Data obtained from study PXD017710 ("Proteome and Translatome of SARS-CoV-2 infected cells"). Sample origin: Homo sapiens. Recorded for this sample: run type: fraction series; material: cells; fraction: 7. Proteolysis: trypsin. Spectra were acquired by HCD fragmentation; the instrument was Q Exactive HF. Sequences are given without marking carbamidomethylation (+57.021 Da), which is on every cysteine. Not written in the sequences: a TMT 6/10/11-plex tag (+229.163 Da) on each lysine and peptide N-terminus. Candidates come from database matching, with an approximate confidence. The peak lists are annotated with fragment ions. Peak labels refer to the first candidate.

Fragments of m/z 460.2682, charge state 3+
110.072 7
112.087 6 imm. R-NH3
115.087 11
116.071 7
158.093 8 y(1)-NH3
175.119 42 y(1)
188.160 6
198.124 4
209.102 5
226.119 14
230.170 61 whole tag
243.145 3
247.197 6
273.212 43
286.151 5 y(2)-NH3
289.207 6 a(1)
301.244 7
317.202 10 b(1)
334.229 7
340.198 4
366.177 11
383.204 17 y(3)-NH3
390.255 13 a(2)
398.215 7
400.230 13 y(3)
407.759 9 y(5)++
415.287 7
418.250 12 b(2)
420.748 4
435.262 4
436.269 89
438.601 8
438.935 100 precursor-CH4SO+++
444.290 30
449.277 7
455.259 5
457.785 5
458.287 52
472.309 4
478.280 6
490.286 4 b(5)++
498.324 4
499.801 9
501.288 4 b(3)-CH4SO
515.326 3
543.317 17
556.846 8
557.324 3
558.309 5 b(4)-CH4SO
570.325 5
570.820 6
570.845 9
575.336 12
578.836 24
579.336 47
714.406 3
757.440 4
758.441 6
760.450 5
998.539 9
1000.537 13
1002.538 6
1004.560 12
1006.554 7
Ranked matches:
  STM[+15.9949]GKPQR	0.99
Modified residues: oxidation on M3
Calculated monoisotopic mass: 1377.7804 Da
Explained intensity: 35%
Backbone bonds with an ion: 5 of 7
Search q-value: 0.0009
From protein: Large ribosomal subunit protein uL1 (RPL10A, P62906)
Position in protein: 208-215
Protein's organism: Homo sapiens
Stretches of unproven order: G4-K5, P6-Q7